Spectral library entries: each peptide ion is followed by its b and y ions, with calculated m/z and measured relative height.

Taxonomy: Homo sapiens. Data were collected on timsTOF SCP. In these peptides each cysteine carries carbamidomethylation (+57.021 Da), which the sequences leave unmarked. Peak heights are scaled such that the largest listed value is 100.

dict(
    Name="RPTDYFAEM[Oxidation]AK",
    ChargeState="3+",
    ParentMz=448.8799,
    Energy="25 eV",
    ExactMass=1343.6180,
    data=[(355.209, 100, "b3"), (356.670, 83, "y6^2"), (426.206, 49, "b7^2"), (470.236, 100, "b4"), (494.228, 60, "y4"), (565.265, 95, "y5"), (633.299, 61, "b5"), (712.333, 48, "y6"), (780.367, 49, "b6"), (875.397, 33, "y7")]
)

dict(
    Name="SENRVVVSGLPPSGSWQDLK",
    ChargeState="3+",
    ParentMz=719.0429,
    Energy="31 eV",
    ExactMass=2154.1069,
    data=[(260.197, 13, "y2"), (375.224, 11, "y3"), (464.746, 17, "b9^2"), (509.254, 22, "y9^2"), (521.288, 26, "b10^2"), (557.780, 100, "y10^2"), (569.814, 17, "b11^2"), (586.294, 10, "b5"), (642.833, 11, "y12^2"), (685.363, 16, "b6"), (686.349, 9, "y13^2"), (689.362, 7, "y5"), (776.394, 8, "y6"), (784.431, 1, "b7"), (833.415, 9, "y7"), (871.463, 1, "b8"), (920.447, 6, "y8"), (928.485, 14, "b9"), (970.023, 16, "y18^2"), (1017.500, 23, "y9"), (1041.569, 18, "b10"), (1114.553, 19, "y10")]
)

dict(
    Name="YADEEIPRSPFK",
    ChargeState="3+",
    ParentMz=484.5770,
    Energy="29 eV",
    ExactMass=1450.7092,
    data=[(294.181, 16, "y2"), (350.135, 17, "b3"), (366.214, 24, "y6^2"), (391.234, 14, "y3"), (422.756, 24, "y7^2"), (478.266, 4, "y4"), (487.277, 35, "y8^2"), (551.798, 21, "y9^2"), (608.220, 18, "b5"), (609.312, 40, "y10^2"), (634.367, 10, "y5"), (644.830, 52, "y11^2"), (731.420, 100, "y6"), (844.504, 6, "y7"), (973.547, 14, "y8"), (1102.589, 10, "y9"), (1217.616, 10, "y10")]
)

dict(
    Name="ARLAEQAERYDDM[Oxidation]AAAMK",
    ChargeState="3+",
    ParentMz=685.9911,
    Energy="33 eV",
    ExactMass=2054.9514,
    data=[(278.153, 47, "y2"), (335.188, 60, "b6^2"), (349.190, 41, "y3"), (420.228, 52, "y4"), (491.265, 41, "y5"), (513.278, 100, "b9^2"), (541.309, 64, "b5"), (638.300, 45, "y6"), (652.323, 55, "b11^2"), (694.303, 74, "y12^2"), (709.837, 74, "b12^2"), (753.327, 68, "y7"), (783.354, 86, "b13^2"), (822.853, 48, "y14^2"), (854.391, 59, "b15^2"), (868.354, 40, "y8"), (869.448, 37, "b8"), (889.910, 91, "b16^2"), (914.914, 64, "y16^2"), (955.430, 59, "b17^2")]
)

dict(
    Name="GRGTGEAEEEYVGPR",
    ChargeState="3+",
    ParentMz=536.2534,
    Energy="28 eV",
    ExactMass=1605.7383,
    data=[(272.172, 32, "y2"), (296.166, 35, "y5^2"), (315.154, 27, "b7^2"), (329.193, 78, "y3"), (372.199, 36, "b4"), (379.675, 36, "b8^2"), (428.262, 72, "y4"), (429.220, 18, "b5"), (444.196, 43, "b9^2"), (508.718, 23, "b10^2"), (558.263, 100, "b6"), (590.249, 28, "b11^2"), (591.325, 53, "y5"), (629.300, 28, "b7"), (720.367, 62, "y6"), (758.343, 44, "b8"), (775.366, 17, "y14^2"), (849.410, 26, "y7"), (887.385, 58, "b9"), (978.453, 24, "y8"), (1016.428, 27, "b10"), (1049.490, 15, "y9"), (1179.491, 28, "b11")]
)

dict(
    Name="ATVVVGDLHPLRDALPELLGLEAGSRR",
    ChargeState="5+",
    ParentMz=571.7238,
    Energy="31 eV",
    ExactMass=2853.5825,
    data=[(273.659, 69, "y5^2"), (371.229, 55, "b4"), (423.233, 100, "y8^2"), (479.775, 77, "y9^2"), (536.317, 62, "y10^2"), (649.365, 95, "y12^2"), (705.907, 52, "y13^2"), (788.437, 47, "y7"), (798.939, 68, "y15^2"), (845.459, 61, "y8"), (1654.927, 6, "b16")]
)